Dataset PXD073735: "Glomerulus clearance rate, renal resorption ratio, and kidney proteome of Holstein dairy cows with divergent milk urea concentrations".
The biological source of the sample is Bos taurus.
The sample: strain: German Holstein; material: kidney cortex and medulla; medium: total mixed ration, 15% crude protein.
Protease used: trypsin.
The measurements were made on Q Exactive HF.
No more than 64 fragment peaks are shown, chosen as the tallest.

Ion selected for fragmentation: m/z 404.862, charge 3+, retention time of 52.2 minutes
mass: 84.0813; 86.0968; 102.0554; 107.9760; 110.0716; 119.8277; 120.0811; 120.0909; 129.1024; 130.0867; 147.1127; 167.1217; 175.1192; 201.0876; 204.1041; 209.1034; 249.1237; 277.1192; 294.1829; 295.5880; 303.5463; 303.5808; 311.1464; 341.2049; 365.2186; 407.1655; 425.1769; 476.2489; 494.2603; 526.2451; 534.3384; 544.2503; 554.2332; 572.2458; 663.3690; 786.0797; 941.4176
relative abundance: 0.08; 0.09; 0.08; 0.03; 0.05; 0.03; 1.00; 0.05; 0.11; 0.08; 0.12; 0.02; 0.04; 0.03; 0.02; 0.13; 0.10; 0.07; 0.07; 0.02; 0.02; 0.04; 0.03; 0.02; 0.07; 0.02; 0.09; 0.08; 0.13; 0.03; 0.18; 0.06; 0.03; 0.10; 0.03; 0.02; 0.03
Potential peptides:
#1 AHTDFFEAFK: confident
Modified residues: none | Elemental formula: C58H77N13O16 | Explained intensity: 78% | Backbone bonds with an ion: 7 of 9 | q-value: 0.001 | Source protein: COP9 signalosome complex subunit 2 (COPS2, G3X736) | Protein's organism: Bos taurus | Stretches of unproven order: A1-H2, T3-D4
Ion assignments: 84.0813 (Imm-K-NH3) | 102.0554 (Imm-E) | 110.0716 (Imm-H) | 120.0811 (Imm-F) | 129.1024 (y1-H2O) | 130.0867 (y1-NH3) | 147.1127 (y1) | 201.0876 (int EA) | 209.1034 (b2) | 249.1237 (int FE-CO) | 277.1192 (int FE) | 294.1829 (y2) | 365.2186 (y3) | 407.1655 (b4-H2O) | 425.1769 (b4) | 476.2489 (y4-H2O) | 494.2603 (y4) | 544.2503 (a5) | 554.2332 (b5-H2O) | 572.2458 (b5)